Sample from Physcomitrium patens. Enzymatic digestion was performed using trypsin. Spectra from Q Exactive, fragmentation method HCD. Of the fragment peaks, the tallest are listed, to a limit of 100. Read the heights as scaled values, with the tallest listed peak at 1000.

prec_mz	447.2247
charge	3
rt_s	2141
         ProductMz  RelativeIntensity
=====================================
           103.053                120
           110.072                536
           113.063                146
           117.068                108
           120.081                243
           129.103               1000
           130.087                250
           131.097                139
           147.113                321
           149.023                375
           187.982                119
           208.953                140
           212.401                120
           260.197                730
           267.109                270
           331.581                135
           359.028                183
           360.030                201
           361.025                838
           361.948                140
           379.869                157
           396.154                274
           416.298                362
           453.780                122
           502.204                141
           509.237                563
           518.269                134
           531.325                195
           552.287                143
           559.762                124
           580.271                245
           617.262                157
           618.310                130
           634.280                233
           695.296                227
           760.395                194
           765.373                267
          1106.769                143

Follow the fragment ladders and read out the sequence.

The neutral mass calculated from the precursor m/z 447.2247 and charge 3+ is 1338.652 Da.

y fragments, read from the C-terminus, starting with one water and one proton (19.018):
y1 147.113: +128.095 = K
y3 416.298: +269.185 = maybe L/I + R; order not shown
y4 531.325: +115.027 = D
y6 760.395: +229.070 = maybe D + N; order not shown
Difference between MH+ and the last y ion: 579.26 = a gap, not read here

Reading from the N-terminal end, the b series starts at a proton (1.007):
b2 267.109: +266.102 = maybe E + H; order not shown
b3 396.154: +129.045 = E
b4 509.237: +113.083 = L/I
b5 580.271: +71.034 = A
b6 695.296: +115.025 = D

Joining the ladders at b 695.296 and y 531.325: 114.05 = N

That gives <266.102>ELADND<269.185>K; these steps do not settle the rest. Read L as L or I.

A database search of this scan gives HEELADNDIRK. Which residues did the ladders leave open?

Gap 266.102 -> HE (266.102)
Gap 269.185 -> IR (269.185)
Calculated mass 1338.653 Da; observed 1338.652 Da.

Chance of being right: 0.99
Annotated peaks:
110.072 → H immonium
129.103 → y1-H2O
130.087 → y1-NH3
147.113 → y1
267.109 → b2
396.154 → b3
416.298 → y3
509.237 → b4
531.325 → y4
580.271 → b5
695.296 → b6
760.395 → y6